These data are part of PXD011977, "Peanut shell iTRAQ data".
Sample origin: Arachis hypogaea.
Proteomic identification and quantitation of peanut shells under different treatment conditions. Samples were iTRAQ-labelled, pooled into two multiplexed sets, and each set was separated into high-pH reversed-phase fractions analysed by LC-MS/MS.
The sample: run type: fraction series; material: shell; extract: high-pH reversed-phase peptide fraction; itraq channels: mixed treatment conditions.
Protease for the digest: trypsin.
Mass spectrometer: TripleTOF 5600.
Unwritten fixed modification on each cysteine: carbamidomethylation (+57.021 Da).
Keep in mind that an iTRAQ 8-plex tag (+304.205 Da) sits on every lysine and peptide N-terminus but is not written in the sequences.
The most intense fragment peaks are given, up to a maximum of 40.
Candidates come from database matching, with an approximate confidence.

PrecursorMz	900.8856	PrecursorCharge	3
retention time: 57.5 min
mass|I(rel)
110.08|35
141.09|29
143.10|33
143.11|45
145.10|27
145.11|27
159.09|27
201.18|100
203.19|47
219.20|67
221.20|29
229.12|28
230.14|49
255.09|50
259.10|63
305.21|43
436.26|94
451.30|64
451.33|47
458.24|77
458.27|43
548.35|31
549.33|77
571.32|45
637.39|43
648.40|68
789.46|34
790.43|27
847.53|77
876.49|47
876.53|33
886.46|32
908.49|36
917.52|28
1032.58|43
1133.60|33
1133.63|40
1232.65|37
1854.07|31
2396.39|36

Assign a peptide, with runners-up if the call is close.
MIVLDLFADVKPIWK (99%)

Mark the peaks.
451.33	y1
637.39	y2
847.53	y4
436.26	b1
549.33	b2
648.40	b3
876.53	b5
1854.07	b11
159.09	immonium W

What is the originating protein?
peptidylprolyl isomerase (Ahy_B08g089978, A0A444XZ95), residues 400 to 414; number of other genes with the same peptide: 1.

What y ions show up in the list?
y1, y2 and y4.